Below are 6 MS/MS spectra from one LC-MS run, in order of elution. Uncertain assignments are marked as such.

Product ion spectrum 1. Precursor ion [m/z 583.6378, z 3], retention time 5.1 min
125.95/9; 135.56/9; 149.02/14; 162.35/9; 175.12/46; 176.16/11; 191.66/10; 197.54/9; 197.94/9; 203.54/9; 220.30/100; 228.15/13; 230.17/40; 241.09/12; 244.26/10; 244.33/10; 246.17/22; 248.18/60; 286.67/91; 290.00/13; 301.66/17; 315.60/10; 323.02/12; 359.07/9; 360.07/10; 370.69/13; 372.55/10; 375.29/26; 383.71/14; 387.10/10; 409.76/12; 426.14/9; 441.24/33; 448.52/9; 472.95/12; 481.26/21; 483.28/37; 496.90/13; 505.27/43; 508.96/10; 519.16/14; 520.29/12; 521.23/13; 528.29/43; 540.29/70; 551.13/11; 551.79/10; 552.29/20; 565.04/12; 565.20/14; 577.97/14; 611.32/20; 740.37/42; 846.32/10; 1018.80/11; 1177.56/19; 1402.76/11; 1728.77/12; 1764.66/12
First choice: [TMT6plex]-RADHTAQPDAGPQR, possible
Fragment ions: 286.67 = b3++, 175.12 = y1, 505.27 = b7++, 528.29 = y5, 740.37 = y7, 230.17 = whole tag, 441.24 = b6++, 611.32 = b9++, 577.97 = p-NH3+++, 370.69 = y7++

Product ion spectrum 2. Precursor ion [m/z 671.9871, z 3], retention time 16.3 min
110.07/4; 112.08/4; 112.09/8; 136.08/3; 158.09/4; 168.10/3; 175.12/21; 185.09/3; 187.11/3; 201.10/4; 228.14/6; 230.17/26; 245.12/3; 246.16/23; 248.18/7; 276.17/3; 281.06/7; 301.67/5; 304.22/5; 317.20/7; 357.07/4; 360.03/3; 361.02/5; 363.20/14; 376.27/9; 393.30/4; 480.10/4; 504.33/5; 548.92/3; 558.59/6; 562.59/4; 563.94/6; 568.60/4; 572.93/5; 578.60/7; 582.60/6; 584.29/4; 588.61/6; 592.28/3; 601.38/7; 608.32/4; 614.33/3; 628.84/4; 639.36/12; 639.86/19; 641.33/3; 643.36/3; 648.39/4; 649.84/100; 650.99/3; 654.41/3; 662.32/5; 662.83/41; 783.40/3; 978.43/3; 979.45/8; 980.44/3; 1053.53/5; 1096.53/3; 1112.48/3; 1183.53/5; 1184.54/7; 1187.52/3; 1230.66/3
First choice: unknown

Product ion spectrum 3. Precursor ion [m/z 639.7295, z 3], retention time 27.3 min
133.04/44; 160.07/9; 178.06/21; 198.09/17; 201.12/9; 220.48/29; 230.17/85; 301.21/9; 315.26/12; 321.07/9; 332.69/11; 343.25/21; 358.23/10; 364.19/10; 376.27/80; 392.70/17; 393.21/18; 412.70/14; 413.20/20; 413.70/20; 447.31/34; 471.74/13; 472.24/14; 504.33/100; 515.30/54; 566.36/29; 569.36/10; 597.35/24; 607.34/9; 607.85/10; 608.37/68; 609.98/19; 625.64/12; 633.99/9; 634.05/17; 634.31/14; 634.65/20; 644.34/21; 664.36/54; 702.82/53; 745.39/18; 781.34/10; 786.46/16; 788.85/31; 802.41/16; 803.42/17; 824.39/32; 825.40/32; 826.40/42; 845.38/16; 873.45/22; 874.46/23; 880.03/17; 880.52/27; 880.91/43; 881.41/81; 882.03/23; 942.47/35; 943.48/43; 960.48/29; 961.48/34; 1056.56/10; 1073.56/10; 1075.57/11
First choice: no reliable match

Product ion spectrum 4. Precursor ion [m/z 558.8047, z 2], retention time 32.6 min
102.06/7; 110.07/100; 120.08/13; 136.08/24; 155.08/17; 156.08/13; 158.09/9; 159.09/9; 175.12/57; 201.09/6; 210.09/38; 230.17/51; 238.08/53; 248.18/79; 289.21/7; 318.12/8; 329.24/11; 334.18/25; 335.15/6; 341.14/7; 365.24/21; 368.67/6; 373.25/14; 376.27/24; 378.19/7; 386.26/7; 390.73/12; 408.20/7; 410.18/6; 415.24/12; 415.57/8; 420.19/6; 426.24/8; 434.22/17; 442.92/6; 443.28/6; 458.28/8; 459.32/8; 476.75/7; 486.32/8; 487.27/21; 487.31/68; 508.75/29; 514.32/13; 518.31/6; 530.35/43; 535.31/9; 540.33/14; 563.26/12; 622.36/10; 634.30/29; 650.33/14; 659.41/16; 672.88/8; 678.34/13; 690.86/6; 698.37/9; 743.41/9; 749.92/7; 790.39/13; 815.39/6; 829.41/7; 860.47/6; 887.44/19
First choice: [TMT6plex]-AYAYMLR, possible
Fragment ions: 175.12 = y1, 230.17 = whole tag, 136.08 = imm(Y), 158.09 = y1-NH3, 698.37 = b4, 535.31 = b3, 829.41 = b5

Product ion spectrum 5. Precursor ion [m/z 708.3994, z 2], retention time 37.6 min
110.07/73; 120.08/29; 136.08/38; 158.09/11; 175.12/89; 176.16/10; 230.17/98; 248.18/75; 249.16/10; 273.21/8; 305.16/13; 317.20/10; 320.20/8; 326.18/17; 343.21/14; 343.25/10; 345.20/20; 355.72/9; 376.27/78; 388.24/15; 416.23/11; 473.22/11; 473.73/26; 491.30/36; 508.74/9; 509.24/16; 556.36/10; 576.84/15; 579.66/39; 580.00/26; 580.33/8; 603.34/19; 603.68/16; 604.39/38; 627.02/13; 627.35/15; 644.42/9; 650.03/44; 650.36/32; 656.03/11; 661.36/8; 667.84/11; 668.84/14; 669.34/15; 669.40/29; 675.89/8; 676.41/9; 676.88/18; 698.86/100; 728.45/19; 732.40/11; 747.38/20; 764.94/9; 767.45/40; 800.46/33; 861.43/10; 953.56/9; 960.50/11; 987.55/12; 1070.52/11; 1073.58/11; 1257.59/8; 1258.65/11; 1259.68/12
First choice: none found

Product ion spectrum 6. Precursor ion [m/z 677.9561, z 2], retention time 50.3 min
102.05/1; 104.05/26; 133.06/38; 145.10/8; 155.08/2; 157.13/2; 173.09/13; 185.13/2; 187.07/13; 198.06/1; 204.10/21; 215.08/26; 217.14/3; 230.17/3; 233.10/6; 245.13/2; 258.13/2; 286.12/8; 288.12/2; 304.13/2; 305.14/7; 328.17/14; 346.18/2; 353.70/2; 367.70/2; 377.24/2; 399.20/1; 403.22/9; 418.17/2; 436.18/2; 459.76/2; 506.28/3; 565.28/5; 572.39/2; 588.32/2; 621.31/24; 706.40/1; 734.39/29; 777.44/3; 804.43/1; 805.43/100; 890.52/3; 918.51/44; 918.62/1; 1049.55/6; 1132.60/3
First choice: no confident match

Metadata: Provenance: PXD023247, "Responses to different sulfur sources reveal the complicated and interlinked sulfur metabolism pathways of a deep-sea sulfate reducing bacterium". The sample material stems from Oceanidesulfovibrio marinus. The peptides come from proteins digested with trypsin. The fragmentation method was HCD, and the measurements were made on Q Exactive Plus.